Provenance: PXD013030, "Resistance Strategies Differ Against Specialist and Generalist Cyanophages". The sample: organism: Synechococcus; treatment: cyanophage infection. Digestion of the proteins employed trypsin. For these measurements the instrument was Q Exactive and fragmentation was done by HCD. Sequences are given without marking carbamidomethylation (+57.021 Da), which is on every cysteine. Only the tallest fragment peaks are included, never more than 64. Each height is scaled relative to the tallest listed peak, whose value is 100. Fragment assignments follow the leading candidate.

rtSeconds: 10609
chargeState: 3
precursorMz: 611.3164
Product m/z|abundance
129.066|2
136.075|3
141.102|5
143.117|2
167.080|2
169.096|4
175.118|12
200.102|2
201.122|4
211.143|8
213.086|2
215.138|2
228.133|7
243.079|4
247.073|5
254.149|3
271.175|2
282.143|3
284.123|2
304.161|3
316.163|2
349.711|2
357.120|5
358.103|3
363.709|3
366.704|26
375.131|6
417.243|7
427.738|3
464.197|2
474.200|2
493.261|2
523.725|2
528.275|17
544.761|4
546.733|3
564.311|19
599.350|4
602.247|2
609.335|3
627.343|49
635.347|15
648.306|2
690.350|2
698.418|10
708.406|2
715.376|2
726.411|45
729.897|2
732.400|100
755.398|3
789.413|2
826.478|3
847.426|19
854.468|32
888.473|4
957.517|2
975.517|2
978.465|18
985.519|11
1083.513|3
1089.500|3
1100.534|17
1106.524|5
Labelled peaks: {"175.118": "y1 +R", "304.161": "y2 +E", "417.243": "y3 +L", "564.311": "y4 +F", "635.347": "y5 +A", "732.400": "y6 +P", "366.704": "y6^2+", "847.426": "y7 +D", "978.465": "y8 +M", "1106.524": "y9 +Q", "528.275": "b4", "627.343": "b5 +V", "726.411": "b6 +V", "363.709": "b6^2+", "854.468": "b7 +Q", "427.738": "b7^2+", "493.261": "b8^2+ +M", "1100.534": "b9 +D", "715.376": "y6-NH3", "1089.500": "y9-NH3", "544.761": "y9-H2O^2+", "609.335": "b5-H2O", "708.406": "b6-H2O", "1083.513": "b9-NH3", "599.350": "a5", "698.418": "a6", "826.478": "a7", "141.102": "PA-CO internal", "169.096": "PA internal", "213.086": "DP internal", "228.133": "VQ internal", "247.073": "MD internal", "284.123": "DPA internal", "316.163": "PAF internal", "375.131": "QMD internal", "474.200": "VQMD internal"}
First choice: ERLQ[Deamidated]VVQMDPAFLER
Posterior probability: 0.95
Modifications: deamidation on Q4
Mass error: -1.3 ppm
Explained intensity: 84%